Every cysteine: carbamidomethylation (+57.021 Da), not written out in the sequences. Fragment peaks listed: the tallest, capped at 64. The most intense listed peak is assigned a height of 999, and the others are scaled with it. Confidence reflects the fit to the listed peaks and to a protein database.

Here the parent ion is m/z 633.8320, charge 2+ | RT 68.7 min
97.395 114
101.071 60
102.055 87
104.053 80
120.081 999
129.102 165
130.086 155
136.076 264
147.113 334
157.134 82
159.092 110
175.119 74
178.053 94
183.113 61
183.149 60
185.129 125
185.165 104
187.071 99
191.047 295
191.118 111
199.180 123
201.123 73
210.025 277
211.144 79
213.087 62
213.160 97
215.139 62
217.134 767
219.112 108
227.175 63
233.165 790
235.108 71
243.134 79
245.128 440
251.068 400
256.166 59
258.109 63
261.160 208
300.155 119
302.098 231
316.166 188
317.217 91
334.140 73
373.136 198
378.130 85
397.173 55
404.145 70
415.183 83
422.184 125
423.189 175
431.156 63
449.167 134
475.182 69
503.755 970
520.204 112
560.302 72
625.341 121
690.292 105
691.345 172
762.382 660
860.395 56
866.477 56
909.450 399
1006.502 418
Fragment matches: {"y1 +K": 147.11, "y3 +AV": 317.22, "y5 +QD": 560.30, "y6 +M": 691.35, "y7 +A": 762.38, "y8 +F": 909.45, "y9 +P": 1006.50, "y9^2": 503.76, "b2 +FL": 261.16, "y1-H2O": 129.10, "y1-NH3": 130.09, "a2": 233.17, "int LP-CO": 183.15, "int DA": 187.07, "int FA-CO": 191.12, "int LP": 211.14, "int PF-CO": 217.13, "int FA": 219.11, "int PF": 245.13, "int PFA": 316.17, "int PFAMQD": 690.29, "imm Q": 101.07, "imm M": 104.05, "imm F": 120.08}
Match: FLPFAMQDAVK
Match probability: 0.99
Matched intensity: 62%; Bond coverage: 7 of 10; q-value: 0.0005; Protein: Uncharacterized protein (PLOB_00041984, A0ABN8PDR6); Protein's organism: Porites lobata; Precursor neutral mass: 1265.649 Da; Residues the ladder does not order: F1-L2, Q7-D8, A9-V10

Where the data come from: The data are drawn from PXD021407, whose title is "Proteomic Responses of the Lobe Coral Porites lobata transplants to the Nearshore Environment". Sample from Porites lobata. Reciprocal transplant experiment with lobe coral colonies from a polluted nearshore site and a less polluted offshore site, testing whether the populations are locally adapted. Fragments of three colonies per population were back- or cross-transplanted for 30 days (4 origin-by-site treatments) and the coral host proteome was compared. The digestion used trypsin. Instrument and fragmentation method: Q Exactive, HCD.